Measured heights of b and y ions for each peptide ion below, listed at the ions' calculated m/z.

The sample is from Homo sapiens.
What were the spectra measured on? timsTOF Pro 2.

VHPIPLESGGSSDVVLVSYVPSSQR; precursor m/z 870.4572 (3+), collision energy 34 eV
<peaks>
390.21: 645 y(3)
574.29: 999 y(5)
638.81: 292 b(13) 2+
673.36: 787 y(6)
688.35: 619 b(14) 2+
737.88: 495 b(15) 2+
768.41: 433 y(14) 2+
794.42: 601 b(16) 2+
836.43: 300 y(7)
843.96: 663 b(17) 2+
873.48: 460 b(8)
887.47: 486 b(18) 2+
923.46: 575 y(8)
969.00: 734 b(19) 2+
1018.54: 477 b(20) 2+
1022.53: 513 y(9)
1234.68: 539 y(11)
</peaks>

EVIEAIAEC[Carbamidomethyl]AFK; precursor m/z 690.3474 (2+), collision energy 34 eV
<peaks>
229.12: 710 b(2)
342.20: 488 b(3)
471.24: 666 b(4)
542.28: 289 b(5)
654.29: 488 y(5)
725.33: 122 y(6)
838.41: 611 y(7)
855.45: 644 b(8)
909.45: 611 y(8)
1038.49: 999 y(9)
1151.58: 799 y(10)
1250.64: 411 y(11)
</peaks>

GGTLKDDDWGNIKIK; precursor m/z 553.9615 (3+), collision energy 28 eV
<peaks>
216.10: 217 b(3)
260.20: 370 y(2)
329.18: 510 b(4)
336.72: 643 y(6) 2+
344.17: 496 b(7) 2+
388.29: 335 y(3)
429.76: 776 y(7) 2+
494.72: 335 b(9) 2+
501.38: 503 y(4)
544.79: 468 y(9) 2+
572.30: 384 b(6)
615.42: 370 y(5)
666.35: 999 y(11) 2+
672.44: 887 y(6)
687.33: 475 b(7)
722.89: 664 y(12) 2+
757.39: 412 b(14) 2+
773.42: 726 y(13) 2+
801.93: 566 y(14) 2+
802.36: 894 b(8)
858.52: 147 y(7)
973.55: 391 y(8)
988.44: 251 b(9)
1045.46: 335 b(10)
1159.50: 203 b(11)
1203.60: 482 y(10)
</peaks>

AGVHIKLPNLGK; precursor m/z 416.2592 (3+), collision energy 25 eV
<peaks>
204.13: 445 y(2)
228.13: 101 b(3)
264.66: 365 y(5) 2+
303.69: 416 b(6) 2+
317.22: 604 y(3)
365.19: 382 b(4)
408.76: 369 b(8) 2+
431.26: 361 y(4)
478.28: 285 b(5)
510.32: 453 y(9) 2+
528.31: 999 y(5)
550.83: 357 b(11) 2+
588.37: 327 y(11) 2+
606.37: 348 b(6)
641.40: 118 y(6)
719.46: 214 b(7)
769.49: 361 y(7)
882.58: 101 y(8)
</peaks>

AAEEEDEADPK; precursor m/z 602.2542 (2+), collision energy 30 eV
<peaks>
244.17: 714 y(2)
272.12: 390 b(3)
359.19: 505 y(3)
401.17: 483 b(4)
430.23: 642 y(4)
530.21: 313 b(5)
559.27: 132 y(5)
645.24: 263 b(6)
674.30: 340 y(6)
774.28: 478 b(7)
803.34: 719 y(7)
845.32: 187 b(8)
932.38: 999 y(8)
960.34: 340 b(9)
1061.43: 401 y(9)
1132.46: 307 y(10)
</peaks>

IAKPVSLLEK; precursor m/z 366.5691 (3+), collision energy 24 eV
<peaks>
389.24: 265 y(3)
393.24: 734 y(7) 2+
457.29: 658 y(8) 2+
502.32: 435 y(4)
589.36: 999 y(5)
596.38: 606 b(6)
688.42: 692 y(6)
785.48: 922 y(7)
</peaks>

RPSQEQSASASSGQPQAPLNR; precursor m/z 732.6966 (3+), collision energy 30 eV
<peaks>
398.23: 999 y(7) 2+
402.25: 445 y(3)
499.30: 366 y(4)
565.27: 465 b(11) 2+
570.34: 326 y(5)
577.80: 326 y(11) 2+
637.29: 485 b(13) 2+
701.32: 910 b(14) 2+
726.35: 465 b(6)
749.85: 801 b(15) 2+
795.45: 831 y(7)
813.88: 228 b(16) 2+
884.42: 544 b(8)
923.51: 208 y(8)
980.53: 564 y(9)
1042.49: 356 b(10)
1067.56: 326 y(10)
1129.52: 287 b(11)
1154.59: 425 y(11)
1401.64: 208 b(14)
</peaks>

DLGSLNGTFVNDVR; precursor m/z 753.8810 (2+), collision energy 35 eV
<peaks>
229.12: 126 b(2)
274.19: 164 y(2)
286.14: 411 b(3)
373.17: 521 b(4)
389.21: 221 y(3)
486.26: 487 b(5)
503.26: 547 y(4)
600.30: 158 b(6)
602.33: 648 y(5)
657.32: 177 b(7)
749.39: 411 y(6)
758.37: 180 b(8)
850.44: 247 y(7)
905.44: 107 b(9)
907.46: 999 y(8)
1004.50: 240 b(10)
1021.51: 446 y(9)
1118.55: 35 b(11)
1134.59: 158 y(10)
1221.62: 123 y(11)
1278.64: 133 y(12)
</peaks>

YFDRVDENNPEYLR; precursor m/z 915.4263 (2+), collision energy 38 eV
<peaks>
451.27: 841 y(3)
677.36: 421 y(5)
791.40: 403 y(6)
796.36: 754 b(6)
905.45: 999 y(7)
1034.49: 946 y(8)
</peaks>